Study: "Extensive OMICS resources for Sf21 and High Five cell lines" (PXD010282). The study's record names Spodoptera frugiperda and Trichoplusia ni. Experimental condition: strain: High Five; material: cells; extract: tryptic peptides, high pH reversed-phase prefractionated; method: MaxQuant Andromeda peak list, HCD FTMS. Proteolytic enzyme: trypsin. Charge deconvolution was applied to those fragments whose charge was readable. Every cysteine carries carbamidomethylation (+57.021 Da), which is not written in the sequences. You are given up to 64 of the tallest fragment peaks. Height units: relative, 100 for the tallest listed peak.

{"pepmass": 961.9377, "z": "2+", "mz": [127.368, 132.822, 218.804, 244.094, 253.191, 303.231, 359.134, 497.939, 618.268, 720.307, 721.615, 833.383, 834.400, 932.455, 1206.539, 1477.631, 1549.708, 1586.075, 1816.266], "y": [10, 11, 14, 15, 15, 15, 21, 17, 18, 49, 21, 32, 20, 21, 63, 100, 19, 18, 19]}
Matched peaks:
y6: 720.307
y7 +L: 833.383
y8 +V: 932.455
y10 +CN: 1206.539
y13 +GDV: 1477.631
b7: 618.268
b3-H2O: 244.094
Top candidate: SSSLAGDVCNVLGACEQR
Confidence: probable, 90%
Molecular formula: C75H127N25O30S2 | Theoretical neutral mass: 1921.8622 Da | Bonds covered: 6 of 17 | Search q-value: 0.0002 | Protein match: Exocyst complex component 7 (LOC113506677, A0A7E5WYH8) | Location: 31-48 | Observed mass: 1921.861 Da | Order taken from the database: S1-A5, G6-D7, C9-N10, G13-R18